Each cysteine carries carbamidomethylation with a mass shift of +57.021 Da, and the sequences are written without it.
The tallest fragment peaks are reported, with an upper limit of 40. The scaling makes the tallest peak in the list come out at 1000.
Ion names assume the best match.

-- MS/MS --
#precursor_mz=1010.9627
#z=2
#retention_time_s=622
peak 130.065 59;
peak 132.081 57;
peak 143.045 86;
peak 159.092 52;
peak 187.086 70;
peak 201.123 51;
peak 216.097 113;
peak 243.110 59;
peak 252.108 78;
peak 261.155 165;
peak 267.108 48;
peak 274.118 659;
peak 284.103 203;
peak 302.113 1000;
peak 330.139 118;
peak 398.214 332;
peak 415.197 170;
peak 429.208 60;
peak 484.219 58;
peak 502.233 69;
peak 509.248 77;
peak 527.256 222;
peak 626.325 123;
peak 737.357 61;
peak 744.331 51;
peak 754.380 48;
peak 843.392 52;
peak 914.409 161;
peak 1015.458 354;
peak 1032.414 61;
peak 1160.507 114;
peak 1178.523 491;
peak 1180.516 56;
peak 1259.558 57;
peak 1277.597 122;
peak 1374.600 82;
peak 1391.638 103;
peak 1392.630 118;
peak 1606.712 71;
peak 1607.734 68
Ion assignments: 261.16 (y2), 398.21 (y3), 527.26 (y4), 626.33 (y5), 754.38 (y6), 914.41 (y7), 1015.46 (y8), 1178.52 (y9), 1277.60 (y10), 1391.64 (y11), 1606.71 (y13), 302.11 (b2), 415.20 (b3), 502.23 (b4), 744.33 (b6), 843.39 (b7), 509.25 (y4-H2O), 737.36 (y6-NH3), 1160.51 (y9-H2O), 1374.60 (y11-NH3), 284.10 (b2-H2O), 484.22 (b4-H2O), 274.12 (a2), 201.12 (LS internal), 216.10 (SQ internal), 243.11 (QN internal), 252.11 (HN internal), 267.11 (EH internal), 330.14 (SQN internal), 429.21 (SQNV internal), 159.09 (immonium W), 1392.63 (y11 isotope)
Leading candidate: DWLSQNVYTCQVEHNK
How sure: almost certain
Chemical formula: C87H129N25O29S
Calculated monoisotopic mass: 2019.9109 Da
Mass error: -0.0 ppm
Share of listed intensity explained: 91%
Bonds covered: 13 of 15
Order not fixed by the main ion series: D1-W2, N15-K16

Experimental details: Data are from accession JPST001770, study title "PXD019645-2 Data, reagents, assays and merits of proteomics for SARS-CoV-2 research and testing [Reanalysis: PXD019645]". The protein sample was treated with trypsin for digestion. The mass spectrometer was Orbitrap Fusion Lumos.